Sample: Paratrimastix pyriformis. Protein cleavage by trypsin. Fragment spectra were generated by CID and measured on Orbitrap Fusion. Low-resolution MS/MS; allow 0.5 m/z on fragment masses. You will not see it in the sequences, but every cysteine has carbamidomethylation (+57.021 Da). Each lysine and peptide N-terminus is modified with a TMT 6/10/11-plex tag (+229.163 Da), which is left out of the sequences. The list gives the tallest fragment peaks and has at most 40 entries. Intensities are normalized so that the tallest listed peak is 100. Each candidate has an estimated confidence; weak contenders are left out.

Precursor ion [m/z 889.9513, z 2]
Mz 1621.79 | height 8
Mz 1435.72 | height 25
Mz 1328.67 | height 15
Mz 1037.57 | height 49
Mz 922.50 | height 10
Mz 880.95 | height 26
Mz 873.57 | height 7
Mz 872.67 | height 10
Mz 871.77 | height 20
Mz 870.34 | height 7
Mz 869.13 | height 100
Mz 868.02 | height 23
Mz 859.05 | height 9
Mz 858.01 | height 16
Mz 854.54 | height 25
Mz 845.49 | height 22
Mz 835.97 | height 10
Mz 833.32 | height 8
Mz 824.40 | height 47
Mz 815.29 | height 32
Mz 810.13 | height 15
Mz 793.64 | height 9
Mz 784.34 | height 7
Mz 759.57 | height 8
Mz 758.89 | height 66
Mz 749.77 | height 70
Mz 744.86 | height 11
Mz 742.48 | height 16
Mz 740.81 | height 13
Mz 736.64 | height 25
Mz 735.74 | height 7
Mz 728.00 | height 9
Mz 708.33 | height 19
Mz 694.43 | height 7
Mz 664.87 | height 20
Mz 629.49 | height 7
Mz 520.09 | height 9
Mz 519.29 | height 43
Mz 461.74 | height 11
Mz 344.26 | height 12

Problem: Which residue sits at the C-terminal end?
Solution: L/I, that is, leucine or isoleucine.

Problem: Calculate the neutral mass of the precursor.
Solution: That works out to 1777.888 Da: (m/z − 1.00728) × 2.

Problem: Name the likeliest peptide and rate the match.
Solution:
1. NPRPVEDYGASTML: almost certain

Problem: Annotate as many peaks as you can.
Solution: 344.26 -> b1; 519.29 -> b7++; 629.49 -> b9++; 664.87 -> b10++; 694.43 -> b4; 708.33 -> b11++; 742.48 -> y7; 758.89 -> b12++; 793.64 -> b5; 824.40 -> b13++; 880.95 -> precursor-H2O++; 922.50 -> b6; 1037.57 -> b7; 1328.67 -> b10; 1435.72 -> y13

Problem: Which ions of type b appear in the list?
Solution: b1, b4, b5, b6, b7, b9, b10, b11, b12 and b13.

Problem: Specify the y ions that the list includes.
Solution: y7 and y13.